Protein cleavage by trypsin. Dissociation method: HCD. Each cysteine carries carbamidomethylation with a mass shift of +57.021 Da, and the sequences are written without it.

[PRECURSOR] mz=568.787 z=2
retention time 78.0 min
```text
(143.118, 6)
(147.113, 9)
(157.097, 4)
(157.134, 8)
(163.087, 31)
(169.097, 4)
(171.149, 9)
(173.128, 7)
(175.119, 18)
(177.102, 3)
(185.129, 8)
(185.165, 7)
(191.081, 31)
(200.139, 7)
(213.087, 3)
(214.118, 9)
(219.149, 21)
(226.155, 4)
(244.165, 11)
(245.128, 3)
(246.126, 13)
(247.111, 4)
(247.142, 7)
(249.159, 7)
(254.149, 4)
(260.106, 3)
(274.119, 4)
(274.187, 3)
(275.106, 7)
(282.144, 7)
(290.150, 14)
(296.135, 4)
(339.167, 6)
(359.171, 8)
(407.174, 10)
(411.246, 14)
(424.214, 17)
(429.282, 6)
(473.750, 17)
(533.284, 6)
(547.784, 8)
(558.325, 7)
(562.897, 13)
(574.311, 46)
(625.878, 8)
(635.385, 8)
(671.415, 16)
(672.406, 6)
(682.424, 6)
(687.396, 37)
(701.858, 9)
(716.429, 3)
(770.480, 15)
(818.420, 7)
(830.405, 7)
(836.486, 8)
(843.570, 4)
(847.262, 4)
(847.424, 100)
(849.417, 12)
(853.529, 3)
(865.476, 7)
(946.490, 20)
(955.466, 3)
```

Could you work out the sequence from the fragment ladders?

Neutral mass 1135.559 Da (precursor m/z 568.787, 2+).

Starting from water plus a proton (19.018), the y series reads from the C-terminus:
y1 175.119: +156.101 = R
y2 274.187: +99.068 = V
y3 411.246: +137.059 = H
y4 574.311: +163.065 = Y
y5 687.396: +113.085 = L/I
y6 847.424: +160.028 = C(+57.02)
y7 946.490: +99.066 = V
Intact peptide (MH+) less the final y ion: 190.08 = F with the terminal +43.01

b ions, from the N-terminus, starting at a proton (1.007):
b1 191.081: +190.074 = F with the terminal +43.01
b2 290.150: +99.069 = V

The matching sequence is [Carbamyl]-FVCIYHVR, which has a calculated mass of 1135.560 Da. The masses do not tell L from I, so that choice is not read from the ladders.

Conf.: 0.99
Fragment matches: 163.09 -> a1 | 175.12 -> y1 | 191.08 -> b1 | 246.13 -> int CI-CO | 260.11 -> int VC | 274.12 -> int CI | 274.19 -> y2 | 290.15 -> b2 | 411.25 -> y3 | 424.21 -> y6 2+ | 473.75 -> y7 2+ | 574.31 -> y4 | 687.40 -> y5 | 830.41 -> y6-NH3 | 847.42 -> y6 | 946.49 -> y7